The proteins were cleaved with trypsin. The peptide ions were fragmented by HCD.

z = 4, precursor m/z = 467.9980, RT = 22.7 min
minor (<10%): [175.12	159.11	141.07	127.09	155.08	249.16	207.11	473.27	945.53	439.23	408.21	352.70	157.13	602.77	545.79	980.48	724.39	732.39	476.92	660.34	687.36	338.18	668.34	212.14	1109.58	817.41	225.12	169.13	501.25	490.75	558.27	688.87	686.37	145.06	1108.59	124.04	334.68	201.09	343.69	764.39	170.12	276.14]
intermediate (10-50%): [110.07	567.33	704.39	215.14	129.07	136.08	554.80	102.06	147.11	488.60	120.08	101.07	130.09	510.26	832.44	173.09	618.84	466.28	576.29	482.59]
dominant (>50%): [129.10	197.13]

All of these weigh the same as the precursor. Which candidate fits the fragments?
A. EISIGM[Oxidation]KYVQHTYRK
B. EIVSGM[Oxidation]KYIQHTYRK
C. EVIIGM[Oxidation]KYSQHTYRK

B, namely EIVSGM[Oxidation]KYIQHTYRK. Matched ions (b and y): 6 for A, 12 for B and 7 for C.

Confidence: almost certain
Peak identities: 101.07 = imm Q; 102.06 = a1; 110.07 = imm H; 129.10 = y1-H2O; 130.09 = y1-NH3; 136.08 = imm Y; 145.06 = int(SG); 147.11 = y1; 215.14 = a2; 225.12 = b2-H2O; 276.14 = int(M[Oxidation]K); 343.69 = y5-H2O²⁺; 352.70 = y5²⁺; 408.21 = y6-NH3²⁺; 466.28 = y3; 473.27 = y7²⁺; 510.26 = b9-H2O²⁺; 545.79 = y8-H2O²⁺; 554.80 = y8²⁺; 567.33 = y4; 618.84 = y9²⁺; 686.37 = y5-H2O; 687.36 = y5-NH3; 704.39 = y5; 732.39 = y12-CH4SO²⁺; 764.39 = y12²⁺; 832.44 = y6; 945.53 = y7; 1108.59 = y8